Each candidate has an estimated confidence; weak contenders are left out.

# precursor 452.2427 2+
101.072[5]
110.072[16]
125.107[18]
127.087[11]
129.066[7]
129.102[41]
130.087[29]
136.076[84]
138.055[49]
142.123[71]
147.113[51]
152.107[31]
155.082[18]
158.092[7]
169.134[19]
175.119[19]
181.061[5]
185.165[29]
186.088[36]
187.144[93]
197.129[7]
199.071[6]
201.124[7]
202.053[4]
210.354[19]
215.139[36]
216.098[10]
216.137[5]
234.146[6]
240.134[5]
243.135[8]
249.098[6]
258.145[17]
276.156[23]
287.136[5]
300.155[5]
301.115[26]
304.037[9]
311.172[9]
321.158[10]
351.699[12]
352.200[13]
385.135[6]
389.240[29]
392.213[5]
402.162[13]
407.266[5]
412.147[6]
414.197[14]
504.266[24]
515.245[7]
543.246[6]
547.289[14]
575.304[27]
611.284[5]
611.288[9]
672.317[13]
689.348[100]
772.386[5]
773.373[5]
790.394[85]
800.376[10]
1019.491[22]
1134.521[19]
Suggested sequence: LTNADLEK (99%)
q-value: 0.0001; From protein: Beta-ketoacyl-[acyl-carrier-protein] synthase III 2 (fabHB, O07600); Protein positions: 18-25; Species: Bacillus subtilis; Measured neutral mass: 902.471 Da
Labelled peaks: 147.113 y1 +K, 276.156 y2 +E, 389.240 y3 +L, 504.266 y4 +D, 575.304 y5 +A, 689.348 y6 +N, 790.394 y7 +T, 215.139 b2 +LT, 515.245 b5 +NAD, 129.102 y1-18, 130.087 y1-17, 258.145 y2-18, 672.317 y6-17, 772.386 y7-18, 773.373 y7-17, 197.129 b2-18, 311.172 b3-18, 187.144 a2, 158.092 int. NA-28, 186.088 int. NA, 216.098 int. TN, 243.135 int. LE, 287.136 int. TNA, 300.155 int. ADL, 301.115 int. NAD, 402.162 int. TNAD, 414.197 int. NADL

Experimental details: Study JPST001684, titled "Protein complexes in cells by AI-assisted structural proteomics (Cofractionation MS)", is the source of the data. The sample analysed here came from Bacillus subtilis subsp. subtilis str. 168. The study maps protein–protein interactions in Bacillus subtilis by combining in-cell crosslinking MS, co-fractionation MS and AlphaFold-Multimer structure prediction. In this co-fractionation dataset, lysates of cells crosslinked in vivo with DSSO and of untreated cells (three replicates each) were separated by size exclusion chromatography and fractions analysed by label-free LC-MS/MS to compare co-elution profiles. Conditions of this sample: strain: 168. Proteolytic enzyme: trypsin. These spectra were measured on Q Exactive.